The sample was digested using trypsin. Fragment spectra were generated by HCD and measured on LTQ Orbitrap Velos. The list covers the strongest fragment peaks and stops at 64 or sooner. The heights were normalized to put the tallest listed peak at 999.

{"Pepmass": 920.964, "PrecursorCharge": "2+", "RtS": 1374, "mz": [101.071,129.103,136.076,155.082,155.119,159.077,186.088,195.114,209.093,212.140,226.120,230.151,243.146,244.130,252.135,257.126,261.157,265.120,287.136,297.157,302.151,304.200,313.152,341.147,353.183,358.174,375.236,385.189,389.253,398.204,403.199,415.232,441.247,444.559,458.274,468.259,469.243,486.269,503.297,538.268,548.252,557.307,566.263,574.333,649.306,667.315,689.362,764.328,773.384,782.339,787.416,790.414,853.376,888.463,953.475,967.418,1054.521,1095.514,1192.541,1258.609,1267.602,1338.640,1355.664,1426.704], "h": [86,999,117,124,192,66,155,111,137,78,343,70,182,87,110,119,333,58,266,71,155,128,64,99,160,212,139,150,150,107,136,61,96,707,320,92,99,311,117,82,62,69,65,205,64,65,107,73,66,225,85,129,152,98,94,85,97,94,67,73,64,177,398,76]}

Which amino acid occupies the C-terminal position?
K, lysine.

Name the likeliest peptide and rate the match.
1) KTGQAPGFTYTDANKNK 99%

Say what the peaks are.
261.157: y2
389.253: y3
503.297: y4
574.333: y5
689.362: y6
790.414: y7
953.475: y8
1054.521: y9
1258.609: y11
1355.664: y12
1426.704: y13
230.151: b2
415.232: b4
486.269: b5
787.416: b8
888.463: b9
1267.602: b12
1338.640: b13
129.103: y1-18
243.146: y2-18
244.130: y2-17
557.307: y5-17
773.384: y7-17
212.140: b2-18
398.204: b4-17
468.259: b5-18
469.243: b5-17
458.274: a5
226.120: internal APG
257.126: internal GQA
287.136: internal TGQ
297.157: internal QAP
302.151: internal PGF
358.174: internal TGQA
403.199: internal PGFT
566.263: internal PGFTY
667.315: internal PGFTYT
101.071: Imm-Q
136.076: Imm-Y

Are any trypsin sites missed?
After K1 and K15; 2 in total.